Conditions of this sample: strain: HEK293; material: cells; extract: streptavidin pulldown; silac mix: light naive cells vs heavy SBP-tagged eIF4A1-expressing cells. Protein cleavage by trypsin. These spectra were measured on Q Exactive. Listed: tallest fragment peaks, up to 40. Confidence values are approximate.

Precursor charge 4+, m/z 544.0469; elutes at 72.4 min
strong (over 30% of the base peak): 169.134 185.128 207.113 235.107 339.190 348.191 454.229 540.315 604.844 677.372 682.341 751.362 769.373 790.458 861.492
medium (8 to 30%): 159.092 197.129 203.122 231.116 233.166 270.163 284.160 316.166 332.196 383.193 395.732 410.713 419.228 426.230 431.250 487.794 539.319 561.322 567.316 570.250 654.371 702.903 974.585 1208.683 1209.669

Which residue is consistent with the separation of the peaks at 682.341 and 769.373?
Spacing 87.032 -> serine (S), residue mass 87.032.

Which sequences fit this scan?
SR[Label:13C(6)15N(4)]EAIDSPVSFLALHNQIR[Label:13C(6)15N(4)] (prob. 0.99)

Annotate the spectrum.
y1 (185.128), y4 (540.315), y5 (677.372), y5++ (339.190), y6 (790.458), y6++ (395.732), y7 (861.492), y7++ (431.250), y8 (974.585), y8++ (487.794), y9++ (561.322), y10 (1208.683), y10++ (604.844), y11++ (654.371), y12++ (702.903), b3 (383.193), b4 (454.229), b5 (567.316), b5++ (284.160), b6 (682.341), b7 (769.373), b7-H2O (751.362), a5 (539.319), int PV-CO (169.134), int PV (197.129), int SF-CO (207.113), int SF (235.107), int FLA (332.196), int SFL (348.191), int SFLA (419.228)